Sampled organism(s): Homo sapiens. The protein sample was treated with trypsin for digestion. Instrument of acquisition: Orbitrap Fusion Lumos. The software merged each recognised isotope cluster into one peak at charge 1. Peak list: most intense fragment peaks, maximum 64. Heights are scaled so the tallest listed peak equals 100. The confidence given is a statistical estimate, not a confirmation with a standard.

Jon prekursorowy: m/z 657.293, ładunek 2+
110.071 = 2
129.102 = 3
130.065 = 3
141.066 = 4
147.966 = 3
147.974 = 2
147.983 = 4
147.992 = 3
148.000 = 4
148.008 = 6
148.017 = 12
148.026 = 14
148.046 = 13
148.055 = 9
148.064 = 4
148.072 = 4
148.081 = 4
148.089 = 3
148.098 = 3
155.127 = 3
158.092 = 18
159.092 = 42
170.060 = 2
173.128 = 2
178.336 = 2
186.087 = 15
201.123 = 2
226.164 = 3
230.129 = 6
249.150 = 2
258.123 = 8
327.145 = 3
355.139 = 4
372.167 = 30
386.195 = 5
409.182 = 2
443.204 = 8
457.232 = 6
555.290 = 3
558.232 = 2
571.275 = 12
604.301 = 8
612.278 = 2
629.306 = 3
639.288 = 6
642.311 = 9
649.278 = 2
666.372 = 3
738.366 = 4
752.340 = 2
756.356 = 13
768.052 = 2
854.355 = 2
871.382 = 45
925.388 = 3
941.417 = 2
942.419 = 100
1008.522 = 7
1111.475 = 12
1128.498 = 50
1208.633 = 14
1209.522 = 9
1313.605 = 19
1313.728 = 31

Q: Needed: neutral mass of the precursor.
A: 1312.571 Da, the result of (m/z minus 1.00728) times 2.

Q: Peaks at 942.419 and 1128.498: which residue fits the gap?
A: The separation is 186.079, consistent with tryptophan (W) at residue mass 186.079.

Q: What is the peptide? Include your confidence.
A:
- NAWADNANAC[+57.0215]AK[+8.0142], 0.99

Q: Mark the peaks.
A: y(1) at 155.127, a(2) at 158.092, imm W at 159.092, b(2) at 186.087, y(2) at 226.164, int AW-CO at 230.129, int AW at 258.123, b(3)-NH3 at 355.139, b(3) at 372.167, y(3) at 386.195, b(4) at 443.204, y(4) at 457.232, b(5) at 558.232, y(5) at 571.275, y(6) at 642.311, y(7) at 756.356, y(8)-NH3 at 854.355, y(8) at 871.382, y(9)-NH3 at 925.388, y(9) at 942.419, y(10)-NH3 at 1111.475, y(10) at 1128.498

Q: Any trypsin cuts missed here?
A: None.

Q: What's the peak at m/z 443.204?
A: m/z 443.204 represents b(4), namely the first 4 residues (NAWA), charge 1+.